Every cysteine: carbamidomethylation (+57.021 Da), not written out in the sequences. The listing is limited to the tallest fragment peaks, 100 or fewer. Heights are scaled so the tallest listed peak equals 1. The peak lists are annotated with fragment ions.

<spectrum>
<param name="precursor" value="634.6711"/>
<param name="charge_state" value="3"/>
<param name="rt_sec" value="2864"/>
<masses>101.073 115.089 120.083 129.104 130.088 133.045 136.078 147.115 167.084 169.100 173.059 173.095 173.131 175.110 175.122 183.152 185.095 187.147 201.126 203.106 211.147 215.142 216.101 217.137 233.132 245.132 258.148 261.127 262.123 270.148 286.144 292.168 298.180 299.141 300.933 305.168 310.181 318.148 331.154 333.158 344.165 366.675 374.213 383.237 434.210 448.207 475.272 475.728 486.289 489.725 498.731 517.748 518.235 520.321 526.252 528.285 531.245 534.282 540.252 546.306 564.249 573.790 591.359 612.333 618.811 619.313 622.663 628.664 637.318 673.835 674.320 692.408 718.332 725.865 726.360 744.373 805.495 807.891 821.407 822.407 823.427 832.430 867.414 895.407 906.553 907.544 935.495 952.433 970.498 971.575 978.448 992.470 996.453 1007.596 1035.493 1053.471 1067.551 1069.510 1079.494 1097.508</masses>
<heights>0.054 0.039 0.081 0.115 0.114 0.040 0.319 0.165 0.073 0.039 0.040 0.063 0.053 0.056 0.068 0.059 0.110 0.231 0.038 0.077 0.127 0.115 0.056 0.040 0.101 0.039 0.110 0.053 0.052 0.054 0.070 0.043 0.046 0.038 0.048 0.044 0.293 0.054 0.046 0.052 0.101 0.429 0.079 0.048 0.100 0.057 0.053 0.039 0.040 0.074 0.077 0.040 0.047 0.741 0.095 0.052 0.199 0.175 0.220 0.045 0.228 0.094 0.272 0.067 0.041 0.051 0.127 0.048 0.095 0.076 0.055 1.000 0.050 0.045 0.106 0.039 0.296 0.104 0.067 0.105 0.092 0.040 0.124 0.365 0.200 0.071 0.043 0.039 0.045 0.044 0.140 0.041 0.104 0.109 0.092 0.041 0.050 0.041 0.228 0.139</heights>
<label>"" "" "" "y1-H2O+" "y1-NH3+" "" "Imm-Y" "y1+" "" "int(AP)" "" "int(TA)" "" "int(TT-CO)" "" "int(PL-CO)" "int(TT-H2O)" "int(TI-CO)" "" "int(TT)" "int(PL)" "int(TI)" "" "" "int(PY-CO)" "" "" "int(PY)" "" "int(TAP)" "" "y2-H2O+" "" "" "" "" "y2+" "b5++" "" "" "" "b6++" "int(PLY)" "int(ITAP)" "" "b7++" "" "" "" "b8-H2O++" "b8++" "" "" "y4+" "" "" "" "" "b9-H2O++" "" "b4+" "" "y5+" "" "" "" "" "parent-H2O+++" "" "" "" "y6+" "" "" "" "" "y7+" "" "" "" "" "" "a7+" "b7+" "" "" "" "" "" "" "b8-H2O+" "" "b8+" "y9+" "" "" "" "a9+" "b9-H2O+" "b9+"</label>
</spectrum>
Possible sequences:
1. YREDAPYTTITAPLYK (high)
Modifications: none
Formula: C88H132N20O27
Calculated monoisotopic mass: 1900.9571 Da
Precursor error: +18.1 ppm
Explained intensity: 63%
Bonds covered: 11 of 15
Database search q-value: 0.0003
Protein match: asparagine synthase (glutamine-hydrolyzing) (asnB, A0A1D2LRT6)
Taxon: Brochothrix thermosphacta
Observed mass: 1900.991 Da
Residues whose order the peaks leave open: Y1-D4, P13-L14

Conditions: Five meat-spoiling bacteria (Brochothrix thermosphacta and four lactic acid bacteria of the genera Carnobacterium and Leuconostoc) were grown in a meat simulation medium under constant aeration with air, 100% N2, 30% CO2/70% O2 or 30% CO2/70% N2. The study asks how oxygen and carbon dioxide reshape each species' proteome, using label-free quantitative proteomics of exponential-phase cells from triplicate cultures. The protein sample was treated with trypsin for digestion. Acquisition details: instrument Q Exactive HF-X, fragmentation HCD.